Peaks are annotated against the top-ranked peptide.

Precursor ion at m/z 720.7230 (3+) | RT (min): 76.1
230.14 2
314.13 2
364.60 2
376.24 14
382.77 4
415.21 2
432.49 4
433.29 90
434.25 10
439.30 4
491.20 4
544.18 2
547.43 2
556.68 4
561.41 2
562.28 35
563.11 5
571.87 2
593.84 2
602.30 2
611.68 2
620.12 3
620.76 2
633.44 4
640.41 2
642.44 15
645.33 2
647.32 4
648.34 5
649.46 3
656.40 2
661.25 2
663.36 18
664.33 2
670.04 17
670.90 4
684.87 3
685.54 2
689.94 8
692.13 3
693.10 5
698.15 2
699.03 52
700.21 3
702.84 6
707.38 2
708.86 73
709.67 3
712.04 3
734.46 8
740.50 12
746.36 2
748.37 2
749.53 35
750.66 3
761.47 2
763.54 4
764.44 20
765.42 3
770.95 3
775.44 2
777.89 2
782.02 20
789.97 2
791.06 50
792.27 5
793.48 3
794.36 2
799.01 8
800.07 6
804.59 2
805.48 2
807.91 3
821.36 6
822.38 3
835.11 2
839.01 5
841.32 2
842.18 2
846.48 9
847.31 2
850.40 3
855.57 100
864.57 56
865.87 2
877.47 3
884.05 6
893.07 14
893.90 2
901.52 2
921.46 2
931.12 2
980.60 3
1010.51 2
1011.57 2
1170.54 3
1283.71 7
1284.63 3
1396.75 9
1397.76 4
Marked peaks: y1 at 376.24 | y2 at 433.29 | y3 at 562.28 | y4 at 663.36 | y5 at 764.44 | y5^2 at 382.77 | y6 at 877.47 | y6^2 at 439.30 | y16^2 at 931.12 | y17^2 at 980.60 | b12 at 1170.54 | b13 at 1283.71 | b13^2 at 642.44 | b14 at 1396.75 | b14^2 at 699.03 | b15^2 at 749.53 | b17^2 at 864.57 | b18^2 at 893.07 | b15-H2O^2 at 740.50 | b16-H2O^2 at 791.06 | b17-H2O^2 at 855.57 | y2 isotope at 434.25 | y3 isotope at 563.11 | y4 isotope at 664.33 | y5 isotope at 765.42 | b13 isotope at 1284.63 | b14 isotope at 1397.76
Ranking:
1) TVVSGSC[Carbamidomethyl]AAHSLLITTEGK[TMT6plex]: near certain
Modifications: carbamidomethylation on C7 and a TMT 6/10/11-plex tag on K19
Mass error: +0.6 ppm
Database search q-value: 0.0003
From protein: Protein RCC2 (RCC2, Q9P258)

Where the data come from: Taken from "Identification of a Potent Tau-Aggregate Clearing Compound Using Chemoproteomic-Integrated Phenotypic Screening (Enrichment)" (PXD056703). Source species: Homo sapiens. Protease: trypsin. Spectra were recorded on Orbitrap Fusion Lumos using CID fragmentation. Fragments were measured at unit resolution, so match them within 0.5 m/z.